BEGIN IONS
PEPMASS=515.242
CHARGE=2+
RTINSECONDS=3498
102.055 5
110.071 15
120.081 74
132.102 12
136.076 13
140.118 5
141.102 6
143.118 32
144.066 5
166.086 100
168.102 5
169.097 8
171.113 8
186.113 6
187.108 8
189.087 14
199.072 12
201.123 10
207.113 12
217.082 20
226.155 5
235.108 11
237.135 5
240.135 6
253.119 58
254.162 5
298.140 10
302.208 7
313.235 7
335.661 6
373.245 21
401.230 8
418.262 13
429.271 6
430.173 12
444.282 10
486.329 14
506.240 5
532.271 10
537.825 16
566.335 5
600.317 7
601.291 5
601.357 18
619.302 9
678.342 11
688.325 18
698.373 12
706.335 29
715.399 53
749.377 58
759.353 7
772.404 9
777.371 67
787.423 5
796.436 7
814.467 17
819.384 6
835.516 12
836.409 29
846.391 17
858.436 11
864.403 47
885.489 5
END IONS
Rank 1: RPFMSSASF
Estimated confidence: confident
Mods: none; Chemical formula: C46H68N12O13S; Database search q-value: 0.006; Protein match: Protein strawberry notch homolog 2 (SBNO2, Q9Y2G9); Taxon: Homo sapiens; Observed mass: 1028.469 Da
Marked peaks:
ion	m/z
immonium F	120.081
y(1)	166.086
y(2)-H2O	235.108
b(2)-NH3	237.135
y(2)	253.119
b(2)	254.162
b(3)	401.230
parent-H2O^2	506.240
b(4)	532.271
b(5)-H2O	601.291
b(5)	619.302
a(6)	678.342
b(6)-H2O	688.325
b(6)	706.335
a(7)	749.377
b(7)	777.371
a(8)	836.409
b(8)-H2O	846.391
b(8)	864.403

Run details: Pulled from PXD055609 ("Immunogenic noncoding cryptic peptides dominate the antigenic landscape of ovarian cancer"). Source organism: Homo sapiens. The sample: clinical group: metastatic ovarian cancer; extract: HLA class I immunopeptidome. Measurement was carried out with no protease digestion. Spectra from Orbitrap Eclipse, fragmentation method HCD.